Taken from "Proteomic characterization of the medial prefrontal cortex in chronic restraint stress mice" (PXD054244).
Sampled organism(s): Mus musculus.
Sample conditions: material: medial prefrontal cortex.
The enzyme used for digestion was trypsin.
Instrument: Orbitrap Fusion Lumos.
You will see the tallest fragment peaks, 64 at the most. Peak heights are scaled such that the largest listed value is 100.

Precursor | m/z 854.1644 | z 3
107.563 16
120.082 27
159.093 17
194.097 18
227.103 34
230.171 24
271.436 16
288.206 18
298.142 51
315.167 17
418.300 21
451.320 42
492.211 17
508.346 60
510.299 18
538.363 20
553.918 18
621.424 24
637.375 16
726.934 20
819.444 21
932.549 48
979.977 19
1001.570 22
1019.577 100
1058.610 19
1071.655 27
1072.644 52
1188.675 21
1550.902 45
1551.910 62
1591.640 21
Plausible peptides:
* (tmtpro)-LQSGELSPEAVLFTYLGK(tmtpro) (confidence 90%)
PTMs: a TMTpro tag on the N-terminus and a TMTpro tag on K18
Molecular formula: C106[13C]14H192N22[15N]4O34
Calculated monoisotopic mass: 2559.4445 Da
Error: +10.5 ppm
Explained intensity: 44%
Cleavages seen: 7 of 17
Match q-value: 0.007
Observed mass: 2559.471 Da
Marked peaks: F immonium (120.082) | internal-PEA (298.142) | b1 (418.300) | y1 (451.320) | y2 (508.346) | y3 (621.424) | b5 (819.444) | b6 (932.549) | b7-18 (1001.570) | b7 (1019.577)